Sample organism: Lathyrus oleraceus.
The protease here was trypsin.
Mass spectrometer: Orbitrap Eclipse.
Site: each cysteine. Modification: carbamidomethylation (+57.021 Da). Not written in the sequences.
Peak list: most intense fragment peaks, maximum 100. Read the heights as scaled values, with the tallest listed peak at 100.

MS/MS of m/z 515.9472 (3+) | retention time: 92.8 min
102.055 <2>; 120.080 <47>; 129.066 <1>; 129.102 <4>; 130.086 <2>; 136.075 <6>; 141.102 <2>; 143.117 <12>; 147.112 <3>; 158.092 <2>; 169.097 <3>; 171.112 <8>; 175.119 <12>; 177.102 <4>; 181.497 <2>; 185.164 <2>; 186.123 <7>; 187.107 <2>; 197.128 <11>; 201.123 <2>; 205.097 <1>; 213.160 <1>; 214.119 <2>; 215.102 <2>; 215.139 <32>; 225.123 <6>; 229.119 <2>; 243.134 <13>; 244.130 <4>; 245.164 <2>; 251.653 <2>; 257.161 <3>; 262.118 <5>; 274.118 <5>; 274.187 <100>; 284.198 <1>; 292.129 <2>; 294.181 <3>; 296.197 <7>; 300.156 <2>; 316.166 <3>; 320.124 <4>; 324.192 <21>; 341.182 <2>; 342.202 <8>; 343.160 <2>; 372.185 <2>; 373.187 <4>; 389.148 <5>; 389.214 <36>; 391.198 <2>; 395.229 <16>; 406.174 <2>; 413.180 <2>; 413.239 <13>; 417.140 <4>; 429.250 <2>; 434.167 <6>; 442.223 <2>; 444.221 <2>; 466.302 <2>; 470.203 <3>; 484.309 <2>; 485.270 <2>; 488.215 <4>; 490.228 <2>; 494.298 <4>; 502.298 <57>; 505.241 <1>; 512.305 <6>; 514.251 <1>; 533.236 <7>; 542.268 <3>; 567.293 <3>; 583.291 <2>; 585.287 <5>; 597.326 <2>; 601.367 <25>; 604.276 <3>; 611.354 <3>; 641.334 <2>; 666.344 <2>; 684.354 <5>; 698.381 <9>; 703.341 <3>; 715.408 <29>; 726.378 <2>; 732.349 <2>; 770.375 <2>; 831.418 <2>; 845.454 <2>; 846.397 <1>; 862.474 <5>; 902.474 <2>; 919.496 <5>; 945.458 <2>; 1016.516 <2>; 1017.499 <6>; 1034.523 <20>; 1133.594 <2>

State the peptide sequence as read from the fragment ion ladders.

The precursor has m/z 515.9472 and charge 3+, which gives a neutral mass of 1544.820 Da.

In the y series, reading runs from the C-terminus and begins at water plus a proton (19.018):
y1 175.119: +156.101 = R
y2 274.187: +99.068 = V
y3 389.214: +115.027 = D
y4 502.298: +113.084 = L/I
y5 601.367: +99.069 = V
y6 715.408: +114.041 = N
y7 862.474: +147.066 = F
y8 919.496: +57.022 = G
y9 1034.523: +115.027 = maybe D
y10 1133.594: +99.071 = V
Whole peptide (MH+) minus the last y ion: 412.23 = a stretch that the mass alone does not identify

b series, read from the N-terminus, beginning at a proton (1.007):
b2 243.134: +242.127 = a gap that may be E + L/I, or K + N (this step gives no order)
b3 342.202: +99.068 = V
b4 413.239: +71.037 = A
b5 512.305: +99.066 = V
b7 684.354: +172.049 = a gap that may be D + G (this step gives no order)
b8 831.418: +147.064 = F
b9 945.458: +114.040 = N

These singly charged ions give only part of the sequence: <242.127>VAV<115.027>GFNVLDVR. L = Leu or Ile.

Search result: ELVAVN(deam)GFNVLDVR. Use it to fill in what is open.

242.127 = EL (calculated 242.127)
115.027 = N(deam) (calculated 115.027)
Peptide mass: 1544.820 Da (calculated).

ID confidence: 99%
Assignments: y(2) 274.187, y(4) 502.298, imm. F 120.080, y(3) 389.214, a(2) 215.139, y(6) 715.408, y(5) 601.367, b(3)-18 324.192, y(9) 1034.523, b(4)-18 395.229, b(2) 243.134, b(4) 413.239, y(1) 175.119, VA-28 internal 143.117, y(6)-17 698.381, b(3) 342.202, VA internal 171.112, NV-28 internal 186.123, y(9)-17 1017.499, N(deam)GFN internal 434.167, b(2)-18 225.123, b(5) 512.305, FN internal 262.118, y(8) 919.496, y(7) 862.474, b(7) 684.354, b(5)-18 494.298, N(deam)GF internal 320.124, GF-28 internal 177.102, y(2)-17 257.161, a(5) 484.309, AVN(deam)G internal 343.160, y(4)(2+) 251.653, b(9) 945.458, y(3)-17 372.185, LD-28 internal 201.123, y(7)-17 845.454, b(8) 831.418, LV-28 internal 185.164, a(1) 102.055, y(8)-17 902.474, LD internal 229.119, VN(deam)-28 internal 187.107, b(7)-18 666.344, y(10) 1133.594, y(4)-17 485.270, y(1)-17 158.092, NV internal 214.119, VN(deam) internal 215.102, y(9)-18 1016.516, LV internal 213.160, LVA internal 284.198, GF internal 205.097